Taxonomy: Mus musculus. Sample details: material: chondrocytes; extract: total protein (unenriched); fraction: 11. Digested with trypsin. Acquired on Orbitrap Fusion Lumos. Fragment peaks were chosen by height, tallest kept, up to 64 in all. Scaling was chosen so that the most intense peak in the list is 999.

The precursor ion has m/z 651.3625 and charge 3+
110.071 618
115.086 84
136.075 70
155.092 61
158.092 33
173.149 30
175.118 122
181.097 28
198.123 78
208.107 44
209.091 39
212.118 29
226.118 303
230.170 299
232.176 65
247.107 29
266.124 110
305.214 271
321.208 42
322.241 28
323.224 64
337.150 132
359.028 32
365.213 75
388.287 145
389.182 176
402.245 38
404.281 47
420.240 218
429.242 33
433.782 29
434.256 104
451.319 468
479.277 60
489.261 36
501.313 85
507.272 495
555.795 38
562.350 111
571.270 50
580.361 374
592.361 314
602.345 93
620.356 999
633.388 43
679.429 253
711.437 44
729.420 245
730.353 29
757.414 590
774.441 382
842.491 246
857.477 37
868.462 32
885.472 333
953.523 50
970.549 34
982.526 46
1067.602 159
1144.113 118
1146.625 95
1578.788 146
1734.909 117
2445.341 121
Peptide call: [+304.2071]-DSLHQPQYVEK[+304.2071]
Confidence in the match: 0.99
Mods: a TMTpro tag on the N-terminus and a TMTpro tag on K11
Molecular formula: C75[13C]14H140N18[15N]4O26
Calculated monoisotopic mass: 1951.0660 Da
Observed mass: 1951.066 Da
Residues whose order the peaks leave open: none
Explained peaks:
110.071 618 imm. H
115.086 84 ?
136.075 70 imm. Y
155.092 61 ?
158.092 33 ?
173.149 30 ?
175.118 122 ?
181.097 28 ?
198.123 78 QP-CO internal
208.107 44 ?
209.091 39 ?
212.118 29 ?
226.118 303 QP internal
230.170 299 ?
232.176 65 ?
247.107 29 ?
266.124 110 HQ internal
305.214 271 intact tag
321.208 42 ?
322.241 28 ?
323.224 64 ?
337.150 132 ?
359.028 32 ?
365.213 75 ?
388.287 145 ?
389.182 176 PQY internal
402.245 38 ?
404.281 47 ?
420.240 218 b1
429.242 33 ?
433.782 29 ?
434.256 104 ?
451.319 468 y1
479.277 60 a2
489.261 36 b2-H2O
501.313 85 ?
507.272 495 b2
555.795 38 b7^2+
562.350 111 y2-H2O
571.270 50 ?
580.361 374 y2
592.361 314 a3
602.345 93 b3-H2O
620.356 999 b3
633.388 43 ?
679.429 253 y3
711.437 44 ?
729.420 245 a4
730.353 29 ?
757.414 590 b4
774.441 382 ?
842.491 246 y4
857.477 37 a5
868.462 32 ?
885.472 333 b5
953.523 50 y5-NH3
970.549 34 y5
982.526 46 b6
1067.602 159 y6
1144.113 118 ?
1146.625 95 ?
1578.788 146 ?
1734.909 117 ?
2445.341 121 ?